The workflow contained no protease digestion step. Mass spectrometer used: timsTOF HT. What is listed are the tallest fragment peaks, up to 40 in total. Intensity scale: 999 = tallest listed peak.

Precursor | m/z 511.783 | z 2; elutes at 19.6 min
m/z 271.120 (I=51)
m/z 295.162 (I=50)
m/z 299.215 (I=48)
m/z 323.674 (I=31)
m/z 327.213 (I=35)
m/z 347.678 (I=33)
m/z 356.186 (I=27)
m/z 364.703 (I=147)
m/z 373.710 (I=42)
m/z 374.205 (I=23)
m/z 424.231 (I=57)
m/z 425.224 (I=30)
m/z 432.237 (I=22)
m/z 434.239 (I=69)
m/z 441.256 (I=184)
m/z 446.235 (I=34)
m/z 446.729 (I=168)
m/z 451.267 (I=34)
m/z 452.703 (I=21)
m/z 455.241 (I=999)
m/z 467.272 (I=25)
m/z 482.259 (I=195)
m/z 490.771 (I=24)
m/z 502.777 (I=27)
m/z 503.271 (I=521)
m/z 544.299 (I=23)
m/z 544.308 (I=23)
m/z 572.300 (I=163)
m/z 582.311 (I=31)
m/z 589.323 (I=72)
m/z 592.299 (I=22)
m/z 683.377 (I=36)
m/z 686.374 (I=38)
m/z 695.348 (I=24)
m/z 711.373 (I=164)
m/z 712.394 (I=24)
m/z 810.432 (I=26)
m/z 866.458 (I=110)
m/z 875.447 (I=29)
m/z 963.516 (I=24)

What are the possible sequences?
* RGINMRYL [99%]

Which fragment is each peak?
parent-NH3 2+ 503.271
b4 441.256
b6-NH3 711.373
b5 572.300
b6 2+ 364.703
y7 866.458
y3-NH3 434.239
b4-NH3 424.231
y2 295.162
a3 299.215
b3 327.213
b7 2+ 446.235
y3 451.267
y4 582.311
y7-NH3 2+ 425.224
b6-NH3 2+ 356.186
parent-H2O 2+ 502.777
a5 544.299

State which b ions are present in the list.
b3, b4, b5, b6 and b7.

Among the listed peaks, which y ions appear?
y2, y3, y4 and y7.

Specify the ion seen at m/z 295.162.
Peak m/z 295.162 -> y2: the last 2 residues (YL), charge 1+.